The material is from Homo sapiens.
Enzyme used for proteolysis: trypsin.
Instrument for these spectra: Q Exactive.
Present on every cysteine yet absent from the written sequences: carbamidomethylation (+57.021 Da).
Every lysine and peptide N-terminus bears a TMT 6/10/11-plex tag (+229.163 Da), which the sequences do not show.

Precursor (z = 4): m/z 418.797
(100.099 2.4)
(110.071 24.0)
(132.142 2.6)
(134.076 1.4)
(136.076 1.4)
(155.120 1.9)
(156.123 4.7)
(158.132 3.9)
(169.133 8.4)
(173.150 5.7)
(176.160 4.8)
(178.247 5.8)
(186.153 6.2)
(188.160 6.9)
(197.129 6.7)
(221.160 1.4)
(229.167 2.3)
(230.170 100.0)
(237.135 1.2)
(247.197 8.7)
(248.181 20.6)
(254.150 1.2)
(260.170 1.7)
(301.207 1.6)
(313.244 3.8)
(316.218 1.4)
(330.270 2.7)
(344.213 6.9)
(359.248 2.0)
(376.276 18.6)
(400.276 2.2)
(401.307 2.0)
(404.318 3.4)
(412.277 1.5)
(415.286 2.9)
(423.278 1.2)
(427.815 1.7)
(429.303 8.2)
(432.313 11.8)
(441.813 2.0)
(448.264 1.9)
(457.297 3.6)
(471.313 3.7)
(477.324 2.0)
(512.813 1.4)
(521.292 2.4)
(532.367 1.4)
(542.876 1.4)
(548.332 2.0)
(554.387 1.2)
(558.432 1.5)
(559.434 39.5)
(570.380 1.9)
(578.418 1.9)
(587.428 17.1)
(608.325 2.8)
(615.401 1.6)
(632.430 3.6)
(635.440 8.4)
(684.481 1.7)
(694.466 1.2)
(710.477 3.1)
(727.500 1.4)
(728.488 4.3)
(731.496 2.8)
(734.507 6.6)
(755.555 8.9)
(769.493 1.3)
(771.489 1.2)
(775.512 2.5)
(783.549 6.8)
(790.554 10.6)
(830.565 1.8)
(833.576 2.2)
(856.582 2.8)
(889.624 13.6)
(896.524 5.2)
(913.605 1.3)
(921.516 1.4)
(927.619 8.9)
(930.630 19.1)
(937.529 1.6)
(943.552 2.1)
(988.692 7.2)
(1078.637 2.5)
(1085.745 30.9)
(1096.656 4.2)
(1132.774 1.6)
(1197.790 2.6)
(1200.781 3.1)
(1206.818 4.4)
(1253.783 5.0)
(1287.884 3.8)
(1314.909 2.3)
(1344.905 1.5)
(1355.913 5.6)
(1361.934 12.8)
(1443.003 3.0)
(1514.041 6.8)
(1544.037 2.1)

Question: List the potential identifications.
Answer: KPVVGKK 0.99

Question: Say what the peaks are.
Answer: tag ion = 230.170 | a1+ = 559.434 | y6+ = 1085.745 | y1+ = 376.276 | b1+ = 587.428 | y4+ = 889.624 | y3+ = 790.554 | a3+ = 755.555 | y5+ = 988.692 | b3+ = 783.549 | PVVGK internal = 710.477 | b4++ = 441.813 | y1-NH3+ = 359.248 | b2+ = 684.481

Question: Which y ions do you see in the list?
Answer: y1, y3, y4, y5 and y6.

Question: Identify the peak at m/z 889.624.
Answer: m/z 889.624 = y4+; the last 4 residues (VGKK), charge 1+.